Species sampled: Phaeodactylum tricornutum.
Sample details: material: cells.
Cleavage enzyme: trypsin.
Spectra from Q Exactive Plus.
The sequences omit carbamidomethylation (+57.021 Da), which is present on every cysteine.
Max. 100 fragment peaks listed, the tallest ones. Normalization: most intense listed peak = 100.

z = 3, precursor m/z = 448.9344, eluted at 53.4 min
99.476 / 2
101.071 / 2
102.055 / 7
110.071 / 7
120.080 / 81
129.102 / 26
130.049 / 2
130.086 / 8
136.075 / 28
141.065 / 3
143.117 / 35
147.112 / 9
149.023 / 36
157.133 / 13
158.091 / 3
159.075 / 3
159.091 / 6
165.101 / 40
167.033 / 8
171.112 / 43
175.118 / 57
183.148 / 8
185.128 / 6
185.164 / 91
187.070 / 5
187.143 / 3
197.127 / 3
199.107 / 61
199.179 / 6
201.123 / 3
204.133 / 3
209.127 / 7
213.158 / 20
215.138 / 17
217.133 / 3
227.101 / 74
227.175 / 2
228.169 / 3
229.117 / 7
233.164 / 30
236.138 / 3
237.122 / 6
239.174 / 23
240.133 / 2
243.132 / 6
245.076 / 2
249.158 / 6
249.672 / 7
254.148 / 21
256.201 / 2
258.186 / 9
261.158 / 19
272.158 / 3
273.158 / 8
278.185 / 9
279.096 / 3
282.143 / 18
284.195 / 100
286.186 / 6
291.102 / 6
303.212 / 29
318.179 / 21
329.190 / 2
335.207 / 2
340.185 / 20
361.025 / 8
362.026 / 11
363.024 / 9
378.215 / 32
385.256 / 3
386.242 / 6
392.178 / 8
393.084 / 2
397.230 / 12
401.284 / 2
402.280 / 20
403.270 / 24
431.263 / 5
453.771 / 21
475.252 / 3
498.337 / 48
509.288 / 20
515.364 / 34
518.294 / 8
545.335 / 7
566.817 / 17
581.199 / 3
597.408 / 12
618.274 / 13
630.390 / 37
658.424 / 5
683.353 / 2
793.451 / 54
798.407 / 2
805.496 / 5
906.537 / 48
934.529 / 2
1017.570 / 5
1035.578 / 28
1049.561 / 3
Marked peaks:
y1 +R: 175.12
y2 +K: 303.21
y3 +V: 402.28
y4 +L: 515.36
y4^2: 258.19
y5 +D: 630.39
y6 +Y: 793.45
y6^2: 397.23
y7 +L: 906.54
y7^2: 453.77
y8 +E: 1035.58
y8^2: 518.29
y9^2 +P: 566.82
y9^3: 378.22
b2 +VL: 213.16
y1-NH3: 158.09
y2-NH3: 286.19
y3-NH3: 385.26
y4-NH3: 498.34
y4-NH3^2: 249.67
y8-H2O: 1017.57
y8-H2O^2: 509.29
a2: 185.16
internal LPE: 340.19
internal LYD: 392.18
internal PELYD: 618.27
imm E: 102.06
imm Y: 136.08
Top hit: VLPELYDLVKR
Reliability: 0.99
PTMs: none | Elemental formula: C63H105N15O17 | Monoisotopic mass: 1343.7813 Da | Error: +0.1 ppm | Share of listed intensity explained: 42% | Backbone bonds with an ion: 9 of 10 | From protein: alpha-L-fucosidase (PTTT1_LOCUS22677, A0A8J9X3G1) | Protein positions: 222-232